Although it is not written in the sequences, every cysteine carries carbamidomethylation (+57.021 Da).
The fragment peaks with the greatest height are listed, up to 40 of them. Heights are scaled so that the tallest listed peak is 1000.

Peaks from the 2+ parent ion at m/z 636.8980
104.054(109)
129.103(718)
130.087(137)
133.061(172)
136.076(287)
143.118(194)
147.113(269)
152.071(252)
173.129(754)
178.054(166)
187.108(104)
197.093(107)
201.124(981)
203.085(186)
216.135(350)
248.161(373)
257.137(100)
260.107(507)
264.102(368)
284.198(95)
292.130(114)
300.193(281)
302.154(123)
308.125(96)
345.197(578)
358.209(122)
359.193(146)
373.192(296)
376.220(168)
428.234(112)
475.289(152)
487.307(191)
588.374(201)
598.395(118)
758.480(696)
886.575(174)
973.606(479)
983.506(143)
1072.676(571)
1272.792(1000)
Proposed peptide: SLVSKGILVQTK, 0.99
PTMs: none
Elemental formula: C57H105N15O17
Monoisotopic mass: 1271.7813 Da
Explained intensity: 66%
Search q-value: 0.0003
Source protein: Histone H1.2 (H1-2, P15864)
Order not shown by the fragments: S1-L2, G6-I7
Fragment matches: {"y1": 147.11, "y2": 248.16, "y3": 376.22, "y4": 475.29, "y5": 588.37, "y7": 758.48, "y8": 886.58, "y9": 973.61, "y9++": 487.31, "y10": 1072.68, "b2": 201.12, "b3": 300.19, "y1-H2O": 129.10, "y1-NH3": 130.09, "y3-H2O": 358.21, "y3-NH3": 359.19, "a2": 173.13, "prec": 1272.79, "internal VS": 187.11, "internal SK": 216.14, "internal GIL": 284.20}

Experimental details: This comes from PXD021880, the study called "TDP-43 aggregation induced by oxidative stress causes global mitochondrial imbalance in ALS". Taxonomy: Mus musculus. For digestion, trypsin was used. The spectra were recorded on Q Exactive HF. Processing: isotope clusters collapsed and converted to charge 1; other peaks left as measured.